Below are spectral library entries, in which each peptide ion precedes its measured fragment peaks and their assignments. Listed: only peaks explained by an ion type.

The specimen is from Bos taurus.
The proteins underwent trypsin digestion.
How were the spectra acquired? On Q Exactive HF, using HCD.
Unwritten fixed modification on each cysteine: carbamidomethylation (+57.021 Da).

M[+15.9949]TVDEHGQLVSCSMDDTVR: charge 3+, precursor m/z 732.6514
<peaks>
(175.119, 128) <y1>
(248.070, 119) <int. SC>
(249.093, 124) <b2>
(375.236, 125) <y3>
(457.689, 297) <b8^2+>
(490.264, 184) <y4>
(492.203, 181) <y8^2+>
(505.225, 222) <b9-H2O^2+>
(514.230, 268) <b9^2+>
(605.285, 155) <y5>
(632.783, 87) <y11-H2O^2+>
(736.330, 254) <y6>
(823.360, 533) <y7>
(914.361, 179) <b8>
(983.396, 282) <y8>
(1027.450, 241) <b9>
(1052.430, 115) <y9-H2O>
(1070.426, 999) <y9>
(1126.521, 95) <b10>
(1169.494, 141) <y10>
</peaks>
Est. probability: 99%

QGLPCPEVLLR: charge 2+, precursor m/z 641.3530
<peaks>
(158.092, 26) <a2>
(168.077, 91) <b2-H2O>
(169.060, 28) <b2-NH3>
(175.119, 46) <y1>
(185.164, 22) <int. VL-CO>
(186.087, 203) <b2>
(213.159, 16) <int. VL>
(230.096, 84) <int. PC-CO>
(258.091, 199) <int. PC>
(271.177, 26) <a3>
(281.161, 77) <b3-H2O>
(282.144, 144) <b3-NH3>
(288.203, 13) <y2>
(299.171, 382) <b3>
(326.171, 12) <int. PEV>
(363.731, 11) <y6^2+>
(379.198, 11) <b4-NH3>
(396.223, 33) <b4>
(401.287, 24) <y3>
(443.742, 34) <y7^2+>
(492.271, 293) <y8^2+>
(500.357, 35) <y4>
(548.812, 34) <y9^2+>
(629.399, 10) <y5>
(632.348, 301) <p-H2O^2+>
(726.451, 476) <y6>
(886.483, 79) <y7>
(966.503, 16) <y8-NH3>
(983.535, 999) <y8>
(1096.610, 30) <y9>
(1153.642, 18) <y10>
</peaks>
Est. probability: 99%